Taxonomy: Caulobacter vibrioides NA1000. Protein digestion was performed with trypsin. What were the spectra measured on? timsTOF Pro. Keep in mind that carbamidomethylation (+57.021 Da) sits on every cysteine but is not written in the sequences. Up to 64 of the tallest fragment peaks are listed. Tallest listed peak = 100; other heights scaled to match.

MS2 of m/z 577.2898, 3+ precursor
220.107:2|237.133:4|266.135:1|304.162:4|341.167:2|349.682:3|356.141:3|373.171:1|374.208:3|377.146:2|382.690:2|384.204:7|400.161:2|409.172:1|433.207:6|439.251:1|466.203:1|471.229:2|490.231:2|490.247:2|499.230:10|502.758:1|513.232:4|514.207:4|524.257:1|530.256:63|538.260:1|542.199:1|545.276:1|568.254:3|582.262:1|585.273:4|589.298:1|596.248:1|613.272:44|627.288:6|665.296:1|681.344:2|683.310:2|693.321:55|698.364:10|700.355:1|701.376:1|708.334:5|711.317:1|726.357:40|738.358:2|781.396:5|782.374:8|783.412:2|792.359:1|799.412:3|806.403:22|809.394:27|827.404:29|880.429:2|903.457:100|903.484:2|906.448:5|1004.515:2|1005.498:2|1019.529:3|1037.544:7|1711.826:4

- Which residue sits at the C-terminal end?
  Arginine (R)

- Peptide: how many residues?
  14 amino acid residues.

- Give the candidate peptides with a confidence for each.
  VHFDNLTPLYPEER (almost certain, 99%)

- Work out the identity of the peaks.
  903.457 (y7), 530.256 (y4), 693.321 (y5), 613.272 (b5), 726.357 (b6), 827.404 (b7), 809.394 (b7-H2O), 806.403 (y6), 499.230 (b4), 698.364 (a6), 1037.544 (b9), 384.204 (b3), 433.207 (y3), 906.448 (b8-H2O), 304.162 (y2), 237.133 (b2), 513.232 (y4-NH3), 514.207 (internal HFDN), 374.208 (internal PLY), 799.412 (a7), 1019.529 (b9-H2O), 377.146 (internal FDN), 490.231 (internal FDNL), 738.358 (y12-H2O²⁺), 400.161 (internal HFD), 596.248 (b5-NH3), 502.758 (y8²⁺)

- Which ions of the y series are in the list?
  y2, y3, y4, y5, y6, y7 and y8.

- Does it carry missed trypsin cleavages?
  The peptide contains none.

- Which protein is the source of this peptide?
  Transcription termination factor Rho (rho, A0A0H3CG88), residues 190 to 203.

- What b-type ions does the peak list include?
  b2, b3, b4, b5, b6, b7 and b9.